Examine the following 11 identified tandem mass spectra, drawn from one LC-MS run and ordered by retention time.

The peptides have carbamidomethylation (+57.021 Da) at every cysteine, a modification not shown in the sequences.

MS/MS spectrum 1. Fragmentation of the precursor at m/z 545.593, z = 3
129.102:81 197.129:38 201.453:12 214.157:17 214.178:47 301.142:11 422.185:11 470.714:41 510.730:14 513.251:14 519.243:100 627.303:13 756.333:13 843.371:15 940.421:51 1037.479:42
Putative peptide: QLNNQPPSENHSNR (confidence 90%)
PTMs: none; Chemical formula: C65H103N25O25; Backbone bonds with an ion: 6 of 13; Protein: IMD domain-containing protein (DPMN_177217, A0A9D4EBR3); Organism: Dreissena polymorpha; Residues whose order the peaks leave open: Q1-Q5, H11-R14
Ion assignments: a(2) = 214.157; y(7)++ = 422.185; y(8)++ = 470.714; y(9)-NH3++ = 510.730; y(4) = 513.251; y(9)++ = 519.243; y(5) = 627.303; y(6) = 756.333; y(7) = 843.371; y(8) = 940.421; y(9) = 1037.479

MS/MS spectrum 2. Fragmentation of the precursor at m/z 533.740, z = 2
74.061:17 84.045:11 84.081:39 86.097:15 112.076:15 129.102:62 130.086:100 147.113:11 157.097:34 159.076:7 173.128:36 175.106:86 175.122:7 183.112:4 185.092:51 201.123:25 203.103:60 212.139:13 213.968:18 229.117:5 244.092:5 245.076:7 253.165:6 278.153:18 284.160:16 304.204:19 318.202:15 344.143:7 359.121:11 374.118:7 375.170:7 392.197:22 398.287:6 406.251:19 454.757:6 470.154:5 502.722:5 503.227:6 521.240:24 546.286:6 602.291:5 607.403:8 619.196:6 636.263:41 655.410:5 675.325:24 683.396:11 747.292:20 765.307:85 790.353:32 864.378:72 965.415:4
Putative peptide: TTVEDENMK (confidence 99%)
PTMs: none; Chemical formula: C42H71N11O19S; Backbone bonds with an ion: 8 of 8; Residues whose order the peaks leave open: none
Ion assignments: a(1) = 74.061; immonium E-H2O = 84.045; immonium K-NH3 = 84.081; y(1)-H2O = 129.102; y(1)-NH3 = 130.086; y(1) = 147.113; internal-TV-CO = 173.128; a(2) = 175.106; internal-TV-H2O = 183.112; b(2)-H2O = 185.092; internal-TV = 201.123; b(2) = 203.103; internal-VE = 229.117; internal-EN = 244.092; internal-ED = 245.076; y(2) = 278.153; b(3)-H2O = 284.160; internal-VED = 344.143; internal-DEN = 359.121; internal-EDE = 374.118; y(3)-NH3 = 375.170; y(3) = 392.197; y(4)-H2O = 503.227; y(4) = 521.240; y(5) = 636.263; y(6)-H2O = 747.292; y(6) = 765.307; y(7) = 864.378; y(8) = 965.415

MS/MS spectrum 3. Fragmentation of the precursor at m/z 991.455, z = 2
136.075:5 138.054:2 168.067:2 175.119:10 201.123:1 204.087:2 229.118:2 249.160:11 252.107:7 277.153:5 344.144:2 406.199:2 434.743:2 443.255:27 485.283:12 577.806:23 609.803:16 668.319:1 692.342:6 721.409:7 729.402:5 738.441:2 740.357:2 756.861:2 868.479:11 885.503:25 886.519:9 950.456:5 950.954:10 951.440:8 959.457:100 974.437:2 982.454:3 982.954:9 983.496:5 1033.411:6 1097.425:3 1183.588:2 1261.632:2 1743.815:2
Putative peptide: YIEENDM[Oxidation]ADFPRPVNR (confidence 90%)
PTMs: oxidation on M7; Chemical formula: C85H128N24O29S; Backbone bonds with an ion: 7 of 15; Protein: Methenyltetrahydrofolate synthase domain-containing protein (DPMN_070751, A0A9D3Z3N2); Organism: Dreissena polymorpha; Residues whose order the peaks leave open: Y1-I2, E4-D6, M7-D9, P11-R12, P13-N15
Ion assignments: immonium Y = 136.075; y(1) = 175.119; a(2) = 249.160; b(2) = 277.153; b(3) = 406.199; y(4) = 485.283; y(10)-CH4SO++ = 577.806; y(10)++ = 609.803; y(6)-NH3 = 721.409; y(6) = 738.441; y(7)-NH3 = 868.479; y(7) = 885.503; prec-CH4SO++ = 959.457; prec-H2O++ = 982.454; prec-NH3++ = 982.954; y(8)-NH3 = 983.496; b(9)-CH4SO = 1033.411; b(9) = 1097.425

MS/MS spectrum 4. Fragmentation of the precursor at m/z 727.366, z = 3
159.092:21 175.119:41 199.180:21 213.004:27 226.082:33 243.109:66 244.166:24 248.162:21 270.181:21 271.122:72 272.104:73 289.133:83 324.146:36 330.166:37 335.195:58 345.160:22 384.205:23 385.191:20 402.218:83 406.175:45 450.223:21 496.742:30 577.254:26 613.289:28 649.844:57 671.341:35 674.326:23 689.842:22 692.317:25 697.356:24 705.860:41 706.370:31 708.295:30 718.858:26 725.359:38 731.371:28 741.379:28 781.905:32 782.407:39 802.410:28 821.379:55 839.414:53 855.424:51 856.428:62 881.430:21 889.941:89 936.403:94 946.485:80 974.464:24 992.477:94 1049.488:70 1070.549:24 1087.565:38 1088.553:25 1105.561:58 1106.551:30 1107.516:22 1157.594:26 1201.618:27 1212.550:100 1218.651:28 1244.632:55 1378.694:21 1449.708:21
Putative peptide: CKITDIACLLHNKYDSTK (confidence 99%)
PTMs: only the fixed ones; Chemical formula: C93H154N26O30S2; Backbone bonds with an ion: 15 of 17; Protein: Peptidase A1 domain-containing protein (DPMN_011432, A0A9D4S1U7); Organism: Dreissena polymorpha; Residues whose order the peaks leave open: C1-K2, T17-K18
Ion assignments: y(3)-H2O++ = 159.092; y(2) = 248.162; b(2)-H2O = 271.122; b(2)-NH3 = 272.104; b(2) = 289.133; internal-ITD = 330.166; y(3) = 335.195; internal-IAC = 345.160; b(3)-H2O = 384.205; b(3)-NH3 = 385.191; b(3) = 402.218; y(4) = 450.223; y(8)++ = 496.742; y(5) = 613.289; y(11)++ = 689.842; y(12)++ = 725.359; b(6) = 731.371; y(6) = 741.379; y(13)++ = 781.905; y(13)++ 13C = 782.407; b(7) = 802.410; y(14)++ = 839.414; y(7) = 855.424; y(15)-NH3++ = 881.430; y(15)++ = 889.941; y(16)++ = 946.485; y(8)-H2O = 974.464; y(8) = 992.477; y(9)-H2O = 1087.565; y(9)-NH3 = 1088.553; y(9) = 1105.561; y(10)-NH3 = 1201.618; y(10) = 1218.651; y(11) = 1378.694; y(12) = 1449.708

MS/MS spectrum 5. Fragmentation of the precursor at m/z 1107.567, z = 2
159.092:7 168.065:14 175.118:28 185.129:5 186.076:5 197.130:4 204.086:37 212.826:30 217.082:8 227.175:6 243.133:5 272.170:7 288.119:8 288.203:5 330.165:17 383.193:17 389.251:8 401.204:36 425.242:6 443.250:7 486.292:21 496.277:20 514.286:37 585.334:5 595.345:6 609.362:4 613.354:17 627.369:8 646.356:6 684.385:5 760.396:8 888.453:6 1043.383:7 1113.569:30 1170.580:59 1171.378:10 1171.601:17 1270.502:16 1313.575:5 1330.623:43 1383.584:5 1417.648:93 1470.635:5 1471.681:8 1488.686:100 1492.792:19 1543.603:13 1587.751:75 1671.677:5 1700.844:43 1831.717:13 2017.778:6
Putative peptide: LASEIIVASCGPQQNQETLR (confidence 99%)
PTMs: only the fixed ones; Chemical formula: C92H156N28O33S; Backbone bonds with an ion: 15 of 19; Protein: Electron transfer flavoprotein subunit beta (DPMN_075817, A0A9D3YIV6); Organism: Dreissena polymorpha; Residues whose order the peaks leave open: L1-A2, S3-E4, P12-Q13, Q16-E17
Ion assignments: y(1) = 175.118; b(2) = 185.129; internal-SE = 217.082; internal-II = 227.175; internal-EI = 243.133; internal-ASE = 288.119; y(2) = 288.203; internal-SEI = 330.165; b(4)-H2O = 383.193; y(3) = 389.251; b(4) = 401.204; internal-SEII = 443.250; a(5) = 486.292; b(5)-H2O = 496.277; b(5) = 514.286; b(6)-H2O = 609.362; b(6) = 627.369; y(5) = 646.356; y(6) = 760.396; y(7) = 888.453; y(9) = 1113.569; y(10) = 1170.580; y(11)-NH3 = 1313.575; y(11) = 1330.623; y(12) = 1417.648; y(13)-NH3 = 1471.681; y(13) = 1488.686; y(14) = 1587.751; y(15) = 1700.844

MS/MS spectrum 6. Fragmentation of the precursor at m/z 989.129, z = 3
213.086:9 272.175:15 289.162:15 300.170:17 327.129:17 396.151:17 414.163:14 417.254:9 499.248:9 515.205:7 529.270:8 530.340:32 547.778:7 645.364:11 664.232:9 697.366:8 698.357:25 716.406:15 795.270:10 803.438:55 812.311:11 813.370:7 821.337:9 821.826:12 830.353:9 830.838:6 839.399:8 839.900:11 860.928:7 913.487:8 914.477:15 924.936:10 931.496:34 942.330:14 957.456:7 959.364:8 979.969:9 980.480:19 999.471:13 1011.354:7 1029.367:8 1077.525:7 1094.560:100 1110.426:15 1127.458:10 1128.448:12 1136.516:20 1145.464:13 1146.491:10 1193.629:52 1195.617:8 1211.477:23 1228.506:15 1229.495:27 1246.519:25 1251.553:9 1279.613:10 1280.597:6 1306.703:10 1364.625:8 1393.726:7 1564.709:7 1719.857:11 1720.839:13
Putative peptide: QDGGGEHMFSVTPDNSLVYQSADLKGGR (confidence 99%)
PTMs: none; Chemical formula: C125H193N37O45S; Backbone bonds with an ion: 15 of 27; Protein: Uncharacterized protein (DPMN_108189, A0A9D4QKP6); Organism: Dreissena polymorpha; Residues whose order the peaks leave open: Q1-M8, S10-V11, P13-N15, G26-R28
Ion assignments: internal-PD = 213.086; y(3) = 289.162; internal-PDN = 327.129; internal-PDNS = 414.163; y(4) = 417.254; y(5) = 530.340; y(10)++ = 547.778; y(6) = 645.364; b(7)-NH3 = 664.232; y(13)++ = 697.366; y(7) = 716.406; b(8)-NH3 = 795.270; y(8) = 803.438; b(8) = 812.311; b(16)-H2O++ = 821.337; b(16)-NH3++ = 821.826; b(16)++ = 830.353; y(9)-H2O = 913.487; y(9)-NH3 = 914.477; y(9) = 931.496; b(9)-NH3 = 942.330; b(9) = 959.364; b(10)-NH3 = 1029.367; y(20)++ = 1077.525; y(10) = 1094.560; b(11)-H2O = 1127.458; b(11)-NH3 = 1128.448; b(11) = 1145.464; y(11) = 1193.629; b(12)-H2O = 1228.506; b(12)-NH3 = 1229.495; b(12) = 1246.519; y(12) = 1306.703; y(13) = 1393.726; y(16) = 1719.857

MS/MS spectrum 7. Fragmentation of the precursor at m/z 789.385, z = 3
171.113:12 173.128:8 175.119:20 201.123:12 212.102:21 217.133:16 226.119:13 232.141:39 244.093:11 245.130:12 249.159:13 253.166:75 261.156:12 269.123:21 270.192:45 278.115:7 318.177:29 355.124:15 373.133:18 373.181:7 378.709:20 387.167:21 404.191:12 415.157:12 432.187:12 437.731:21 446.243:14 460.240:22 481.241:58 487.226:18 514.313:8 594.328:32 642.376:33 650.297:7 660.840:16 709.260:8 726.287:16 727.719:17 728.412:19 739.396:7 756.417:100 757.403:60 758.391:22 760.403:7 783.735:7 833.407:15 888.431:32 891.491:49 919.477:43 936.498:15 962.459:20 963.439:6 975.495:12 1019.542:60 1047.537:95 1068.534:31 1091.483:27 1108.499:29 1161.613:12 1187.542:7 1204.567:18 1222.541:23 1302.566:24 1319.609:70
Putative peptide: LRPFQNYQPNGYMYLYGNK (confidence 99%)
PTMs: none; Chemical formula: C110H156N28O29S; Backbone bonds with an ion: 13 of 18; Protein: Amine oxidase domain-containing protein (DPMN_036976, A0A9D4MCL2); Organism: Dreissena polymorpha; Residues whose order the peaks leave open: L1-R2, P3-F4, G11-Y12, M13-Y14, N18-K19
Ion assignments: b(3)-H2O++ = 175.119; internal-PN = 212.102; internal-PF-CO = 217.133; internal-QP = 226.119; internal-PF = 245.130; b(2)-NH3 = 253.166; y(2) = 261.156; internal-PNG = 269.123; b(2) = 270.192; internal-NY = 278.115; y(3) = 318.177; b(6)++ = 378.709; internal-PNGY = 432.187; b(7)++ = 460.240; y(4) = 481.241; internal-PFQN = 487.226; b(4) = 514.313; y(5) = 594.328; b(5) = 642.376; internal-PFQNY = 650.297; internal-PNGYMY = 726.287; b(6)-NH3 = 739.396; b(6) = 756.417; y(7) = 888.431; b(7) = 919.477; a(8) = 1019.542; b(8) = 1047.537; y(9)-NH3 = 1091.483; y(9) = 1108.499; y(10) = 1222.541; y(11)-NH3 = 1302.566; y(11) = 1319.609

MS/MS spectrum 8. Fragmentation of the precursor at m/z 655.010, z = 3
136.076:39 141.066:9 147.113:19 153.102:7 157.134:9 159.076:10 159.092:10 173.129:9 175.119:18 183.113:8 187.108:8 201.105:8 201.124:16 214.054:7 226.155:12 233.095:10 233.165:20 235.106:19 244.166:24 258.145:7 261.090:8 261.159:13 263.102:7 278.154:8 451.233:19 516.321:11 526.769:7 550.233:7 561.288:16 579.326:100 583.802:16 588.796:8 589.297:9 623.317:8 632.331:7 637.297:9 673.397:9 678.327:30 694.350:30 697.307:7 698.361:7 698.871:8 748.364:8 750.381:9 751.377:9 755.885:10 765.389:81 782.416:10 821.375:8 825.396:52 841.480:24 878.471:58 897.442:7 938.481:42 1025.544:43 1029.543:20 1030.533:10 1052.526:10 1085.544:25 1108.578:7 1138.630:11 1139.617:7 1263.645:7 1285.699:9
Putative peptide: KPMTGYFLFLADFREK (confidence 99%)
PTMs: none; Chemical formula: C94H139N21O23S; Backbone bonds with an ion: 9 of 15; Residues whose order the peaks leave open: K1-P2, M3-Y6, F13-E15
Ion assignments: immonium Y = 136.076; internal-TG-H2O = 141.066; y(1) = 147.113; internal-TG = 159.076; b(2) = 226.155; internal-MT = 233.095; internal-FL-CO = 233.165; internal-DF-CO = 235.106; y(2)-H2O = 258.145; internal-FL = 261.159; internal-DF = 263.102; internal-PMTGY = 550.233; y(4) = 579.326; b(6) = 678.327; y(5) = 694.350; internal-PMTGYF = 697.307; y(6)-NH3 = 748.364; y(6) = 765.389; b(7) = 825.396; y(7) = 878.471; b(8) = 938.481; y(8) = 1025.544; b(9) = 1085.544; y(9) = 1138.630; y(10) = 1285.699

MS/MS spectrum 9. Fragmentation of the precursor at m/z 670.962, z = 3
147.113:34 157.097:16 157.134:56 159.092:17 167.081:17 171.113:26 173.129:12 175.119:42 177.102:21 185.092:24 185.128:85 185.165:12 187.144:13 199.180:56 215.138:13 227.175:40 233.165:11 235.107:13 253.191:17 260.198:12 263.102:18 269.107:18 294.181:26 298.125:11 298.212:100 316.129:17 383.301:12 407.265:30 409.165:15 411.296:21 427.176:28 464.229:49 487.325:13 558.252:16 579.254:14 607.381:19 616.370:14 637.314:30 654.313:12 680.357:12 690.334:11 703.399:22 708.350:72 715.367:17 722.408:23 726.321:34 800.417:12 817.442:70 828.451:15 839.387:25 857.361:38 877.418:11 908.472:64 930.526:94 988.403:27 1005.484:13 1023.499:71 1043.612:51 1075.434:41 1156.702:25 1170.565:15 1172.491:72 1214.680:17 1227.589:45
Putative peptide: HMASPLAMPSMMFDSMAR (confidence 99%)
PTMs: none; Chemical formula: C84H135N23O24S5; Backbone bonds with an ion: 12 of 17; Protein: Uncharacterized protein (DPMN_117771, A0A9D4JPL9); Organism: Dreissena polymorpha; Residues whose order the peaks leave open: H1-M2, A3-S4, P5-L6, S15-A17
Ion assignments: y(1) = 175.119; b(2) = 269.107; b(4)-H2O = 409.165; b(4) = 427.176; y(4) = 464.229; y(5) = 579.254; b(6) = 637.314; a(7) = 680.357; b(7)-H2O = 690.334; b(7) = 708.350; y(6) = 726.321; b(8) = 839.387; y(7) = 857.361; y(8) = 988.403; y(9) = 1075.434; y(10) = 1172.491
Probable second peptide in the scan: LGFDGEDSILFK [z=2] - y(1) = 147.113; b(2) = 171.113; y(2) = 294.181; y(3) = 407.265; y(5) = 607.381; y(6) = 722.408; y(8) = 908.472; y(9) = 1023.499; y(10) = 1170.565; y(11) = 1227.589

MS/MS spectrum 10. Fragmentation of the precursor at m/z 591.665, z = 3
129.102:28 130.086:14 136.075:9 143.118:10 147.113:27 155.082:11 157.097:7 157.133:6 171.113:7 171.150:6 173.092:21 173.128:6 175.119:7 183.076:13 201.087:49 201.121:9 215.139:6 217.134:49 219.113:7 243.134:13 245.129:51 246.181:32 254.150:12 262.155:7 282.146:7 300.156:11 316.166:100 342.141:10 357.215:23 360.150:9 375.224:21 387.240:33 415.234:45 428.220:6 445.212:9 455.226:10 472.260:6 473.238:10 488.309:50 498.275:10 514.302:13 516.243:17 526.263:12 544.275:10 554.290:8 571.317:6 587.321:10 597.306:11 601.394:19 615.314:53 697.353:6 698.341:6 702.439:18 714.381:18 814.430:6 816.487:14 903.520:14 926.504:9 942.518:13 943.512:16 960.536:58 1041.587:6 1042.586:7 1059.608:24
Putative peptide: EAVPFAVVGSNTIIEVK (confidence 99%)
PTMs: none; Chemical formula: C81H133N19O25; Backbone bonds with an ion: 14 of 16; Protein: Septin (DPMN_013762, A0A9D4N610); Organism: Dreissena polymorpha; Residues whose order the peaks leave open: E1-A2, P4-F5
Ion assignments: y(1)-H2O = 129.102; y(1)-NH3 = 130.086; internal-AV-CO = 143.118; y(1) = 147.113; internal-VG = 157.097; internal-AV = 171.113; a(2) = 173.092; b(2)-H2O = 183.076; b(2) = 201.087; internal-TI = 215.139; internal-PF-CO = 217.134; internal-FA = 219.113; internal-IE = 243.134; internal-PF = 245.129; y(2) = 246.181; b(3)-H2O = 282.146; b(3) = 300.156; internal-PFA = 316.166; y(3)-H2O = 357.215; internal-GSNT = 360.150; y(3) = 375.224; internal-AVPF = 415.234; y(9)-NH3++ = 472.260; y(4) = 488.309; internal-PFAVV = 514.302; b(5)-H2O = 526.263; b(5) = 544.275; a(6) = 587.321; b(6)-H2O = 597.306; y(5) = 601.394; b(6) = 615.314; y(6) = 702.439; b(7) = 714.381; y(7) = 816.487; y(8) = 903.520; y(9)-H2O = 942.518; y(9)-NH3 = 943.512; y(9) = 960.536; y(10)-H2O = 1041.587; y(10)-NH3 = 1042.586; y(10) = 1059.608

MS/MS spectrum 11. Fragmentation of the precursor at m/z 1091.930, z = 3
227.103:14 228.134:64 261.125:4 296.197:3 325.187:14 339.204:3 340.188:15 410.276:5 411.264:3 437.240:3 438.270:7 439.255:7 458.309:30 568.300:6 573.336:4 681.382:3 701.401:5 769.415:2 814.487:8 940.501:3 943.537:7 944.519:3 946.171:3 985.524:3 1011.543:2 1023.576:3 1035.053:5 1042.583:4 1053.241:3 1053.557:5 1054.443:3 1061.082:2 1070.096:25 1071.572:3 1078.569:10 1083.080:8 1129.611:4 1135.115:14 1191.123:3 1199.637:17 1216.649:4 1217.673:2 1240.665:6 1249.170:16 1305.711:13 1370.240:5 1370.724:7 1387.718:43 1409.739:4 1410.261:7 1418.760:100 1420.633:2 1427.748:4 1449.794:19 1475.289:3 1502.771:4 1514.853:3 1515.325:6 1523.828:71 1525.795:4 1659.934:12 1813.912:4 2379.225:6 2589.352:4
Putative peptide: VQPIPELVELSVRPTIDGNSSVEIQDALVR (confidence 99%)
PTMs: none; Chemical formula: C143H241N39O48; Backbone bonds with an ion: 22 of 29; Protein: PDZ domain-containing protein (DPMN_000732, A0A9D4MK47); Organism: Dreissena polymorpha; Residues whose order the peaks leave open: V1-Q2, P14-I16, G18-N19, A27-R30
Ion assignments: internal-PE = 227.103; b(2) = 228.134; b(3) = 325.187; internal-QPI = 339.204; internal-IPE = 340.188; a(4) = 410.276; internal-PIPE = 437.240; b(4) = 438.270; internal-PELV = 439.255; y(4) = 458.309; internal-PELVE = 568.300; y(5) = 573.336; internal-PELVEL = 681.382; y(6) = 701.401; y(7) = 814.487; y(8) = 943.537; y(18)++ = 985.524; y(19)++ = 1035.053; y(9) = 1042.583; y(20)++ = 1078.569; y(10) = 1129.611; y(21)++ = 1135.115; y(22)-NH3++ = 1191.123; y(22)++ = 1199.637; y(11) = 1216.649; y(23)-NH3++ = 1240.665; y(23)++ = 1249.170; y(24)++ = 1305.711; y(25)++ = 1370.240; y(13) = 1387.718; y(26)-H2O++ = 1409.739; y(26)-NH3++ = 1410.261; y(26)++ = 1418.760; y(27)++ = 1475.289; y(14) = 1502.771; y(28)-NH3++ = 1515.325; y(28)++ = 1523.828; y(17) = 1813.912

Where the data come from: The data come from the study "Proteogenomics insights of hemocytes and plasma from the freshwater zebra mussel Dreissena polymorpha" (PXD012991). The sample was prepared from Dreissena polymorpha. The sample was digested using trypsin. Data were collected on Q Exactive.